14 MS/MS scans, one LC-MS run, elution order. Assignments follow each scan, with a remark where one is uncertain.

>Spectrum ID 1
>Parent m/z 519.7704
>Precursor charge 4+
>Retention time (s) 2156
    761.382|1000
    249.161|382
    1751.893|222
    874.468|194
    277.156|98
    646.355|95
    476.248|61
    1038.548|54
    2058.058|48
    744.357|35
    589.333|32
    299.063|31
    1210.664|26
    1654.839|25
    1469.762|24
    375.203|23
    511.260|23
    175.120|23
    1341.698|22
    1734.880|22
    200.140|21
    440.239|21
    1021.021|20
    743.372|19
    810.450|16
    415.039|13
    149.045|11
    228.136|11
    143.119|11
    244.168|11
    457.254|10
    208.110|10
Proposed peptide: QPVPGQQMTLK[Methyl]IEGDHGAR
Chance of being right: 0.25
Could also be: QPVPGQQMTLKIE[Methyl]GDHGAR 0.05
Same sequence; the site is what is uncertain.
Interpreted peaks (first sequence): y1 (175.120) | y4 (440.239) | y11 (1210.664) | y12 (1341.698) | y13 (1469.762) | y15 (1654.839) | y16 (1751.893) | y16-NH3 (1734.880) | b2-H2O (208.110) | precursor++ (1038.548)

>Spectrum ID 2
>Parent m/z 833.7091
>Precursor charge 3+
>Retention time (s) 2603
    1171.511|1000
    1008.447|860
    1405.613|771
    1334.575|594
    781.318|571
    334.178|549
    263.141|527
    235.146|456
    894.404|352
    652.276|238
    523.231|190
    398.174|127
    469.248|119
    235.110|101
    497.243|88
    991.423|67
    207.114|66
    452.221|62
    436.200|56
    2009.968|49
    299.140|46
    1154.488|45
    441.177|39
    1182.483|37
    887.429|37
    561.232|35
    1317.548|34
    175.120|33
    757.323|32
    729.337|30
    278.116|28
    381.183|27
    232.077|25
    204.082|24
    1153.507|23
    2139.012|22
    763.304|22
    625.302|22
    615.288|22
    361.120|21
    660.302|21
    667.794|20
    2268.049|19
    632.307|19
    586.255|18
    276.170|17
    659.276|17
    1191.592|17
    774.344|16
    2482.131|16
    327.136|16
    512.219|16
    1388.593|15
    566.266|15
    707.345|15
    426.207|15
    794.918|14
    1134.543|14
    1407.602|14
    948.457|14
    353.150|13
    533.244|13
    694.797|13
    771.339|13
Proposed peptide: C[Carbamidomethyl]AEENC[Carbamidomethyl]FIQK[Formyl]SDDKVTLEER
Chance of being right: 0.35
Interpreted peaks: y1 (175.120) | y10 (1191.592) | y13++ (794.918) | y15++ (948.457) | y16 (2009.968) | y17 (2139.012) | y18 (2268.049) | y18++ (1134.543) | b2 (232.077) | b3 (361.120) | b19-NH3++ (1154.488) | a2 (204.082)

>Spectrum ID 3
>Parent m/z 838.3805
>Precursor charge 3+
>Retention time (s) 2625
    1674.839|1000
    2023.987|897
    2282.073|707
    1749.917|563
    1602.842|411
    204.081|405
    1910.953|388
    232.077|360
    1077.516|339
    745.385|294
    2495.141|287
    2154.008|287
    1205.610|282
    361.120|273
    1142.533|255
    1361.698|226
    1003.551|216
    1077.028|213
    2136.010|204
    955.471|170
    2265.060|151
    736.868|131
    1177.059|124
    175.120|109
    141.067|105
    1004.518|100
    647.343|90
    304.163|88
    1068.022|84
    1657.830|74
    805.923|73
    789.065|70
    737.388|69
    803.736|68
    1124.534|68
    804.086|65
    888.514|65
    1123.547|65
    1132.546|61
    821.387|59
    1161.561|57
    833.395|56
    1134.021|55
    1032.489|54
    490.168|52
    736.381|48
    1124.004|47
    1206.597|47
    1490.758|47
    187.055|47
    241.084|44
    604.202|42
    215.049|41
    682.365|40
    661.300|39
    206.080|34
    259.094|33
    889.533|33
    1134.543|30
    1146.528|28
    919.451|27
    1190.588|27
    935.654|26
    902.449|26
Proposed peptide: C[Carbamidomethyl]AEENC[Carbamidomethyl]FIQK[Acetyl]SDDKVTLEER
Chance of being right: 0.65
Could also be: C[Carbamidomethyl]AEENC[Carbamidomethyl]FIQKSDDK[Acetyl]VTLEER 0.20
Same sequence; the site is what is uncertain.
Interpreted peaks (first sequence): y1 (175.120) | y2 (304.163) | y5 (647.343) | y11 (1361.698) | y12++ (745.385) | y13 (1602.842) | y14 (1749.917) | y15++ (955.471) | y16 (2023.987) | y17++ (1077.028) | y18 (2282.073) | y19++ (1177.059) | b2 (232.077) | b3 (361.120) | b4 (490.168) | b5 (604.202) | y12-H2O++ (736.381) | y12-NH3++ (736.868) | y17-NH3 (2136.010) | y17-H2O++ (1068.022) | y18-NH3 (2265.060) | y18-H2O++ (1132.546) | a2 (204.081) | internal EE-H2O (241.084) | internal EE (259.094)

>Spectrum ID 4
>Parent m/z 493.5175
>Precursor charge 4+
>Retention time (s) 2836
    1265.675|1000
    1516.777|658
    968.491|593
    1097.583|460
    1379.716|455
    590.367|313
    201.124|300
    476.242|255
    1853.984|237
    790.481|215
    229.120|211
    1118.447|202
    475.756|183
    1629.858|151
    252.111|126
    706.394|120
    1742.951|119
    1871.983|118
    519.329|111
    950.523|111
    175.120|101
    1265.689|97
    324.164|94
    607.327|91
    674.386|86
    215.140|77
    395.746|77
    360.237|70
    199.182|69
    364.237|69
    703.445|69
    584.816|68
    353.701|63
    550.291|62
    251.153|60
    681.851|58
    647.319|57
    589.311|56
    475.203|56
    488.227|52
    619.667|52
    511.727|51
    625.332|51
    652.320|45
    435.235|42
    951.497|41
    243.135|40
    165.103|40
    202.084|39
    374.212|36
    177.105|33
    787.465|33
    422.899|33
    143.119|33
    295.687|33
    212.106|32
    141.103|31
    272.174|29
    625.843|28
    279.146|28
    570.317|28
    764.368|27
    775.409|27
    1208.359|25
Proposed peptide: VELLHNPAFC[Carbamidomethyl]SLATTK[Methyl]R
Chance of being right: 0.85
Elemental formula: C87H143N25O25S | Source protein: Complement C3 (C3, P01024) | Protein's organism: Homo sapiens
Interpreted peaks: y1 (175.120) | y4 (519.329) | y5 (590.367) | y5++ (295.687) | y6 (703.445) | y7 (790.481) | y7++ (395.746) | y8 (950.523) | y8++ (475.756) | y9 (1097.583) | y10++ (584.816) | y11 (1265.675) | y12 (1379.716) | y13 (1516.777) | y14 (1629.858) | y15 (1742.951) | y16 (1871.983) | b2 (229.120) | b6 (706.394) | b6++ (353.701) | y12-NH3++ (681.851) | y16-H2O (1853.984) | a2 (201.124) | internal NP (212.106) | internal EL-CO (215.140) | internal EL (243.135) | internal LH (251.153) | internal HN (252.111) | internal LLH (364.237)

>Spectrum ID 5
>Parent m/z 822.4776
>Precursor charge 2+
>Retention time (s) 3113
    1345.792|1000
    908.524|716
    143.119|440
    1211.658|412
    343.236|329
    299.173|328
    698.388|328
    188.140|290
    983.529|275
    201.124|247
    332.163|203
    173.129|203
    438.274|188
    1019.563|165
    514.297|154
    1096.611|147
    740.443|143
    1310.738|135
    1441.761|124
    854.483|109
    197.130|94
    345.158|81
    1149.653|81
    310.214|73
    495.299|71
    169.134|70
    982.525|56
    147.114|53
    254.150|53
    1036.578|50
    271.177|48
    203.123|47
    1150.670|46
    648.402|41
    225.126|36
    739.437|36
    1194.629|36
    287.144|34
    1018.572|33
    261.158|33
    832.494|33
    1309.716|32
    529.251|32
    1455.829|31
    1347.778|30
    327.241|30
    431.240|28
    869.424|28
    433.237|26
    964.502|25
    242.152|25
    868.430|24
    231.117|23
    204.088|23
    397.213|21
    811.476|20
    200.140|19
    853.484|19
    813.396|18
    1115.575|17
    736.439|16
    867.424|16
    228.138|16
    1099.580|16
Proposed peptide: [Carbamidomethyl]-LQPVLQPLPSPGVGGK
Chance of being right: 0.75
Interpreted peaks: y1 (147.114) | y3 (261.158) | y6 (514.297) | y8 (698.388) | y9 (811.476) | y10 (908.524) | y11 (1036.578) | y14 (1345.792) | b2 (299.173) | b4 (495.299) | b6 (736.439) | y11-H2O (1018.572) | y11-NH3 (1019.563) | y15-H2O (1455.829) | a1 (143.119) | a2 (271.177) | internal PV-CO (169.134) | internal PV (197.130) | internal LQ (242.152) | internal PGV (254.150) | internal PVL (310.214) | internal QPVL (438.274)

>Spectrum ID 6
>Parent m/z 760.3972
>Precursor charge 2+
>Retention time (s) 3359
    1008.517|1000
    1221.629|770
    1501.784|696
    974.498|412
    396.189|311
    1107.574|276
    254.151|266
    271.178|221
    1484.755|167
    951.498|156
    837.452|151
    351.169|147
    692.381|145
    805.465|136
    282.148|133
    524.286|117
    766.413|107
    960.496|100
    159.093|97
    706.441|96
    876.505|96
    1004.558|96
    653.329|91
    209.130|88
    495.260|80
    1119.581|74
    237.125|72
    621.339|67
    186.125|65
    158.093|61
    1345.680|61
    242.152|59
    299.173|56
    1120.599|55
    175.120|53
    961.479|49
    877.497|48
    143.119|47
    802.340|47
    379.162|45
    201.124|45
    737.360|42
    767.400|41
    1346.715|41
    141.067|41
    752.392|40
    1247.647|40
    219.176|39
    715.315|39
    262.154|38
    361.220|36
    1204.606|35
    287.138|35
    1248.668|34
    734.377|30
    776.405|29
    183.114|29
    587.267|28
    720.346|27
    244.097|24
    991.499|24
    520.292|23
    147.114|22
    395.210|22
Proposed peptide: not identified

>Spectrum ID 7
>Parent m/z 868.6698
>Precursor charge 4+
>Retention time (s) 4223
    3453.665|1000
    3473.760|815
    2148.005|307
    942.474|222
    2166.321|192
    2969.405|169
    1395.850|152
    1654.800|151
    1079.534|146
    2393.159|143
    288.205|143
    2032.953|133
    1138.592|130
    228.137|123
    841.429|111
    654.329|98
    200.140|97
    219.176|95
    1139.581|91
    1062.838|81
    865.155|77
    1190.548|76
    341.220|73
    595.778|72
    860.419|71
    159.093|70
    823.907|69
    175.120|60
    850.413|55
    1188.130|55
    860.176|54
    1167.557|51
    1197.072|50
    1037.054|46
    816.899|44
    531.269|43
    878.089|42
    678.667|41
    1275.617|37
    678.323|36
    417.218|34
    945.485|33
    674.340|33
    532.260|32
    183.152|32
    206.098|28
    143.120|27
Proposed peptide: none found

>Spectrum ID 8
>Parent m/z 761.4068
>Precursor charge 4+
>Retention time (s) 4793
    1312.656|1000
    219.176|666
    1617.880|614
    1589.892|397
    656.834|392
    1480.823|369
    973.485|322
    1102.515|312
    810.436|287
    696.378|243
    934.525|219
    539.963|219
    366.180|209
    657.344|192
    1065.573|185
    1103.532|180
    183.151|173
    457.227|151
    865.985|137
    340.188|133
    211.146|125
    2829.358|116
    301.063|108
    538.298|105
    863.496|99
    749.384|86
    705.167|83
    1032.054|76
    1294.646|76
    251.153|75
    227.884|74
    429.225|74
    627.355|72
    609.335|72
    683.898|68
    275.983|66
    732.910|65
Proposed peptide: unknown

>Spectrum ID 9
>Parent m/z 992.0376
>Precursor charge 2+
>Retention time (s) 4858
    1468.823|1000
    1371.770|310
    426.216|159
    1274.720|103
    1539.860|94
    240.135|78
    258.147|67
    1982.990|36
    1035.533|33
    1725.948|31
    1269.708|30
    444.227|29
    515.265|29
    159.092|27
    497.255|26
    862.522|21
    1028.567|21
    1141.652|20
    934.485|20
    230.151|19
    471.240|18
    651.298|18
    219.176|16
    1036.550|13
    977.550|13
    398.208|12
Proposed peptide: [Carbamidomethyl]-VTWAPPPSIDLTNFLVR
Chance of being right: 0.35
Interpreted peaks: y7 (862.522) | y8 (977.550) | y11 (1274.720) | y12 (1371.770) | y13 (1468.823) | y14 (1539.860) | y15 (1725.948) | b2 (258.147) | b3 (444.227) | b4 (515.265) | b2-H2O (240.135) | b3-H2O (426.216) | b4-H2O (497.255) | a2 (230.151) | Imm-W (159.092)

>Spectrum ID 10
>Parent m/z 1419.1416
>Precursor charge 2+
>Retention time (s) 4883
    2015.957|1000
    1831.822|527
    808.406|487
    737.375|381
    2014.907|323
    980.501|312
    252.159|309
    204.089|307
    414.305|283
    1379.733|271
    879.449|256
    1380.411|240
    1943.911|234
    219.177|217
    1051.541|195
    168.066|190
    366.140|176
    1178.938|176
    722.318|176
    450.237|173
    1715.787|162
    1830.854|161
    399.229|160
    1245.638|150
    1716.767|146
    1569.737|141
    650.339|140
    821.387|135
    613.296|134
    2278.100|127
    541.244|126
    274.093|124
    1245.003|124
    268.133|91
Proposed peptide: EK[Formyl]LC[Carbamidomethyl]YVALDFENEM[Oxidation]ATAASSSSLEK
Chance of being right: 0.40
Interpreted peaks: y6 (650.339) | y7 (737.375) | y8 (808.406) | y9 (879.449) | y10 (980.501) | y11 (1051.541) | b3 (399.229) | b5 (722.318) | b6 (821.387) | b2-H2O (268.133) | b4-H2O (541.244)

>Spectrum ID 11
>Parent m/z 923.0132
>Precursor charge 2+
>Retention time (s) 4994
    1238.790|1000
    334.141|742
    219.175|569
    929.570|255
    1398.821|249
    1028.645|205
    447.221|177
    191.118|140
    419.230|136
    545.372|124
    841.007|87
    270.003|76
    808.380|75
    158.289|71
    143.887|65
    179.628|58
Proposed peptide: AFDIC[Carbamidomethyl]PLVK[Formyl]IDTALIK
Chance of being right: 0.40
Interpreted peaks: y5 (545.372) | y8 (929.570) | y9 (1028.645) | y11 (1238.790) | y12 (1398.821) | b3 (334.141) | b4 (447.221) | a2 (191.118) | a4 (419.230)

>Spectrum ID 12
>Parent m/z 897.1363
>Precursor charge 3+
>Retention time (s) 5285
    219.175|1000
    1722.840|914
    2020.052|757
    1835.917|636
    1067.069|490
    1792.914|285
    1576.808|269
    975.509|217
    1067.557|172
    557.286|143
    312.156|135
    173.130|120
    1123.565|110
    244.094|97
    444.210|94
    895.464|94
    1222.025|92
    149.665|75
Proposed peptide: no confident match

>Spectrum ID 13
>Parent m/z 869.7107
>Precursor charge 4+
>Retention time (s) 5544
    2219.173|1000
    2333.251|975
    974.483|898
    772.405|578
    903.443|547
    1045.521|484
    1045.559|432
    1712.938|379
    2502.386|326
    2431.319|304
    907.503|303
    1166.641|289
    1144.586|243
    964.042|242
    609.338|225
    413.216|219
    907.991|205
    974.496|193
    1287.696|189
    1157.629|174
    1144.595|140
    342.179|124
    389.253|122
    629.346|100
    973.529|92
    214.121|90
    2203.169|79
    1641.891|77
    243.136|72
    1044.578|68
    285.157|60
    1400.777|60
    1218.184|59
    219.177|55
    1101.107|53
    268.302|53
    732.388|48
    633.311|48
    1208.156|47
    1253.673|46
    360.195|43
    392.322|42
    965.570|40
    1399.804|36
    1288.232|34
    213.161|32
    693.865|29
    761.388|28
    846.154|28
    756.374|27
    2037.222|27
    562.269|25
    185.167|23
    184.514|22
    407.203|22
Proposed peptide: [Carbamidomethyl]-VGAGAPVYMAAVLEYLTAEILELAGNAARDNKK
Chance of being right: 0.75
Interpreted peaks: y3 (389.253) | y9 (973.529) | y11 (1157.629) | y15 (1641.891) | y16 (1712.938) | y17++ (907.503) | y18++ (964.042) | y19++ (1045.559) | y20 (2219.173) | y21++ (1166.641) | y22 (2431.319) | y23 (2502.386) | b2 (214.121) | b3 (285.157) | b4 (342.179) | b5 (413.216) | b7 (609.338) | b8 (772.405) | b9 (903.443) | b10 (974.483) | b11 (1045.521) | b12 (1144.586) | internal VL-CO (185.167) | internal VL (213.161) | internal LE (243.136) | internal PVY (360.195) | internal PVYMA (562.269) | internal PVYMAA (633.311)

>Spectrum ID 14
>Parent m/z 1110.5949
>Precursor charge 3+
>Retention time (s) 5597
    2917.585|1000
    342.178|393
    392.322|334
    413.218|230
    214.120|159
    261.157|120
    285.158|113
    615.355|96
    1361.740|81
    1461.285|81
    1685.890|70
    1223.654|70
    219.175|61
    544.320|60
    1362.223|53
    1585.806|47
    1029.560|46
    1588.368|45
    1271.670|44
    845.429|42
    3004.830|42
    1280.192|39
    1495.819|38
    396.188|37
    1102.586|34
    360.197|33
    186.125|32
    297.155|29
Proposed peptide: [Carbamidomethyl]-VGAGAPVYLAAVLEYLTAEILELAGNAARDNK
Chance of being right: 0.40
Interpreted peaks: y2 (261.157) | y8 (845.429) | y10 (1029.560) | y12 (1271.670) | y16 (1685.890) | y20++ (1102.586) | y27 (2917.585) | b2 (214.120) | b3 (285.158) | b4 (342.178) | b5 (413.218) | a2 (186.125) | internal AGAP (297.155) | internal PVY (360.197) | internal PVYLA (544.320) | internal PVYLAA (615.355)

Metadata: Sample organism: Homo sapiens. Experimental condition: material: laser-microdissected glomeruli (FFPE kidney biopsy); clinical group: dense deposit disease. Cleaved with trypsin.